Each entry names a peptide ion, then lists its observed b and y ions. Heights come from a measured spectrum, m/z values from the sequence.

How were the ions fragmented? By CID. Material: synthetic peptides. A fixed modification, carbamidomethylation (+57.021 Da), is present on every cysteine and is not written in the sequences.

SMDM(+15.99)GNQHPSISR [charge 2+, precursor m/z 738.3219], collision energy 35
262.151 7 y2
375.235 4 y3
462.267 5 y4
481.142 2 b4
498.254 5 y9^2
559.320 100 y5
571.772 48 y10^2
607.750 5 b11^2
629.286 21 y11^2
651.266 4 b12^2
652.207 2 b6
694.806 9 y12^2
696.379 32 y6
780.265 5 b7
824.437 7 y7
917.324 57 b8
938.480 4 y8
995.502 9 y9
1014.377 2 b9
1101.409 2 b10
1214.493 7 b11
1301.525 2 b12

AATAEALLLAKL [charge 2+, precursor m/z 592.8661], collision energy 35
244.129 1 b3
260.197 13 y2
315.166 2 b4
331.234 6 y3
444.318 12 y4
471.305 2 y9^2
515.246 13 b6
521.829 4 y10^2
527.319 100 b11^2
557.402 13 y5
628.330 16 b7
670.486 5 y6
741.523 23 y7
854.498 24 b9
870.566 4 y8
925.535 68 b10
941.603 2 y9
1042.651 1 y10
1053.630 17 b11

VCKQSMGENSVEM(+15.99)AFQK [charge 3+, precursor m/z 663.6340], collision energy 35
247.142 2 y4^2
258.634 4 b4^2
260.106 8 b2
275.171 6 y2
302.150 1 b5^2
367.670 2 b6^2
385.181 4 y6^2
388.201 4 b3
396.181 1 b7^2
422.240 12 y3
434.715 6 y7^2
460.702 15 b8^2
478.231 3 y8^2
493.277 11 y4
516.260 6 b4
517.723 22 b9^2
535.253 17 y9^2
561.239 19 b10^2
603.292 13 b5
610.774 26 b11^2
628.285 11 y11^2
640.312 17 y5
675.295 3 b12^2
693.805 2 y12^2
734.332 10 b6
737.321 5 y13^2
748.813 3 b13^2
769.355 100 y6
784.331 10 b14^2
791.354 4 b7
801.350 6 y14^2
857.865 13 b15^2
865.398 37 y15^2
868.423 32 y7
920.396 16 b8
921.895 25 b16^2
945.413 9 y16^2
955.455 18 y8
1034.439 5 b9
1069.498 9 y9
1121.471 3 b10
1198.541 2 y10
1220.540 3 b11
1255.562 2 y11

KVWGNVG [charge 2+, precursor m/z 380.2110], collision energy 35
175.108 14 y2
228.171 16 b2
289.151 1 y3
342.695 100 b6^2
346.172 16 y4
414.250 31 b3
471.271 2 b4
532.251 28 y5
585.314 47 b5
684.383 43 b6

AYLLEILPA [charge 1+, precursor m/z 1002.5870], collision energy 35
461.276 1 b4
590.318 3 b5
703.403 32 b6
816.487 100 b7
913.539 2 b8

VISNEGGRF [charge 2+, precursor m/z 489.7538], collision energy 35
166.086 5 y1
213.160 25 b2
300.192 4 b3
322.187 1 y2
379.209 3 y3
383.678 6 y7^2
407.214 10 b8^2
414.235 2 b4
436.230 23 y4
440.220 4 y8^2
543.277 9 b5
565.273 5 y5
600.299 1 b6
679.316 7 y6
766.348 100 y7
813.421 5 b8
879.432 2 y8

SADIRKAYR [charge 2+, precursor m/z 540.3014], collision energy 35
175.119 2 y1
347.211 1 y5^2
387.187 1 b4
403.753 100 y6^2
409.219 2 y3
461.267 2 y7^2
905.484 3 b8

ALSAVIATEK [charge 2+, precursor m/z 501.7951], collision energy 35
185.128 21 b2
272.160 6 b3
276.155 3 y2
343.198 6 b4
377.203 27 y3
409.735 10 y8^2
442.266 28 b5
448.240 20 y4
466.277 3 y9^2
555.350 16 b6
561.324 38 y5
626.387 24 b7
660.393 28 y6
727.435 3 b8
731.430 13 y7
818.462 100 y8
856.477 2 b9

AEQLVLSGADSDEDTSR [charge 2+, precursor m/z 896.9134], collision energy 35
329.146 7 b3
363.199 4 y3
442.230 14 b4
478.226 8 y4
498.199 1 y9^2
526.710 2 y10^2
541.298 33 b5
607.268 8 y5
626.768 3 y12^2
654.382 39 b6
722.295 13 y6
741.414 37 b7
796.874 8 y15^2
798.436 11 b8
809.327 22 y7
869.473 30 b9
924.354 43 y8
984.500 12 b10
995.391 28 y9
1052.413 100 y10
1071.532 9 b11
1139.445 97 y11
1186.559 4 b12
1252.529 92 y12
1315.601 8 b13
1351.597 17 y13
1430.628 5 b14
1464.681 3 y14
1531.676 3 b15
1618.708 2 b16

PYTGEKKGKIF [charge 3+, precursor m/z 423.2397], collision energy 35
166.086 15 y1
232.647 37 y4^2
261.123 14 b2
279.170 8 y2
296.694 16 y5^2
338.669 3 b6^2
360.742 69 y6^2
362.171 14 b3
402.716 12 b7^2
407.265 10 y3
431.227 3 b8^2
453.774 10 y8^2
464.287 15 y4
495.274 33 b9^2
504.298 100 y9^2
548.235 25 b5
551.816 35 b10^2
585.830 73 y10^2
592.382 17 y5
676.330 7 b6
720.477 1 y6

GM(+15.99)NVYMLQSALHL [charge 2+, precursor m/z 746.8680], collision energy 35
269.161 6 y2
319.107 7 b3
382.245 4 y3
391.232 2 y7^2
418.175 25 b4
453.282 9 y4
538.284 2 y9^2
540.314 26 y5
581.239 9 b5
644.840 3 y11^2
668.373 22 y6
681.321 41 b12^2
712.279 12 b6
718.357 56 y12^2
781.457 26 y7
825.363 15 b7
912.497 31 y8
953.422 16 b8
1040.454 7 b9
1075.560 100 y9
1111.491 4 b10
1174.629 5 y10
1224.575 7 b11
1288.672 8 y11

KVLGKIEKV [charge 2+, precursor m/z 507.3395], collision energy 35
228.171 7 b2
246.181 7 y2
341.255 5 b3
375.224 3 y3
393.758 3 y7^2
398.276 2 b4
443.292 13 y8^2
448.800 100 b8^2
488.308 6 y4
526.371 6 b5
616.403 2 y5
639.455 3 b6
673.424 17 y6
768.498 24 b7
786.508 58 y7
885.577 35 y8
896.593 2 b8

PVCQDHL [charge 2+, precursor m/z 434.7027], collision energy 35
197.128 28 b2
269.161 9 y2
336.642 4 y5^2
357.159 13 b3
369.155 63 b6^2
384.188 6 y3
386.176 4 y6^2
485.218 2 b4
512.246 7 y4
600.245 9 b5
672.277 100 y5
737.304 7 b6
771.345 15 y6